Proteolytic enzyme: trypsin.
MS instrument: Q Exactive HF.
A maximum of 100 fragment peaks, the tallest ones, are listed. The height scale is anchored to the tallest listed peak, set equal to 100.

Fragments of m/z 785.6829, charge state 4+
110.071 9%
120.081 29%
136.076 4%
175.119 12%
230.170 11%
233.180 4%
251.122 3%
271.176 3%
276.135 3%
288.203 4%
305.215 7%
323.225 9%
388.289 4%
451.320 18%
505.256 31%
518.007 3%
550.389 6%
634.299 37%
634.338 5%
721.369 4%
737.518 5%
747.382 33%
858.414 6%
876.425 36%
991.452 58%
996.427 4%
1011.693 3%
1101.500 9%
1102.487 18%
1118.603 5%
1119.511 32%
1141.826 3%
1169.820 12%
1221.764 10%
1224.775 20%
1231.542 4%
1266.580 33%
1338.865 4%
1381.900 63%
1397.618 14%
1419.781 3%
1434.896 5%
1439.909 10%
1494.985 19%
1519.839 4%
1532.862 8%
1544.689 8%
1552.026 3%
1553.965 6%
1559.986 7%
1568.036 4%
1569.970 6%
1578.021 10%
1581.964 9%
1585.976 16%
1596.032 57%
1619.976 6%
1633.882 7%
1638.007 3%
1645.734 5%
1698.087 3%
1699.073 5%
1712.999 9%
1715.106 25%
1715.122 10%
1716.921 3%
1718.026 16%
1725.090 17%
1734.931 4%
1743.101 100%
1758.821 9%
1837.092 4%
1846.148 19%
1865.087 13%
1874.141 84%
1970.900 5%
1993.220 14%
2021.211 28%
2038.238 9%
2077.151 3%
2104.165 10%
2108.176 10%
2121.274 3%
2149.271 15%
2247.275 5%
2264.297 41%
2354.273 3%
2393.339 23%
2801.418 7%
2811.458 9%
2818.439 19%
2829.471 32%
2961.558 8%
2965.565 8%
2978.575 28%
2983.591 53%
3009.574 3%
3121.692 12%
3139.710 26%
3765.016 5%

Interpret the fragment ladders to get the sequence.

Neutral mass 3138.702 Da (precursor m/z 785.6829, 4+).

From the C-terminus, the y series, with water plus one proton (19.018) as its origin:
y1 175.119: +156.101 = R
y2 288.203: +113.084 = L/I
y4 505.256: +217.053 = possibly C(+57.02) + G
y5 634.299: +129.043 = E
y6 747.382: +113.083 = L/I
y7 876.425: +129.043 = E
y8 991.452: +115.027 = D
y9 1119.511: +128.059 = Q
y10 1266.580: +147.069 = F
y11 1397.618: +131.038 = M
y12 1544.689: +147.071 = F
y13 1645.734: +101.045 = T
y14 1758.821: +113.087 = L/I
y16 1970.900: +212.079 = possibly D + P
Last y ion to MH+: 1168.81 = maybe K(+304.21) + K(+304.21), after taking off the terminal +304.21

Start at 1.007 (a proton) and follow the b series from the N-terminus:
b1 737.518: +736.511 = K(+304.21) with the terminal +304.21
b2 1169.820: +432.302 = K(+304.21)
b4 1381.900: +212.080 = possibly D + P
b5 1494.985: +113.085 = L/I
b6 1596.032: +101.047 = T
b7 1743.101: +147.069 = F
b8 1874.141: +131.040 = M
b9 2021.211: +147.070 = F
b10 2149.271: +128.060 = Q
b11 2264.297: +115.026 = D
b12 2393.339: +129.042 = E

These singly charged ions give only part of the sequence: [TMTpro]-K[TMTpro]K[TMTpro]{212.080}LTFMFQDELE{217.053}LR. Each L may be isoleucine.

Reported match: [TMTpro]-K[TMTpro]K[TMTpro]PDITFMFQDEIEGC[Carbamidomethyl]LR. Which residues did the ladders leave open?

PD accounts for the 212.080 gap (calc. 212.080).
GC[Carbamidomethyl] accounts for the 217.053 gap (calc. 217.052).
Total: 3138.703 Da calculated, 3138.702 Da from the precursor.

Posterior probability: 99%
Fragment annotation: 175.12 (y1); 288.20 (y2); 505.26 (y4); 634.30 (y5); 747.38 (y6); 876.43 (y7); 991.45 (y8); 1119.51 (y9); 1266.58 (y10); 1397.62 (y11); 1544.69 (y12); 1645.73 (y13); 1758.82 (y14); 1970.90 (y16); 737.52 (b1); 1169.82 (b2); 1381.90 (b4); 1494.99 (b5); 1596.03 (b6); 1743.10 (b7); 1874.14 (b8); 2021.21 (b9); 2149.27 (b10); 2264.30 (b11); 2393.34 (b12); 271.18 (y2-NH3); 858.41 (y7-H2O); 1101.50 (y9-H2O); 1102.49 (y9-NH3); 1578.02 (b6-H2O); 1725.09 (b7-H2O); 2247.28 (b11-NH3); 1141.83 (a2); 1568.04 (a6); 1715.11 (a7); 1846.15 (a8); 1993.22 (a9); 2121.27 (a10); 3139.71 (precursor); 276.14 (internal FQ); 120.08 (immonium F); 305.22 (whole tag)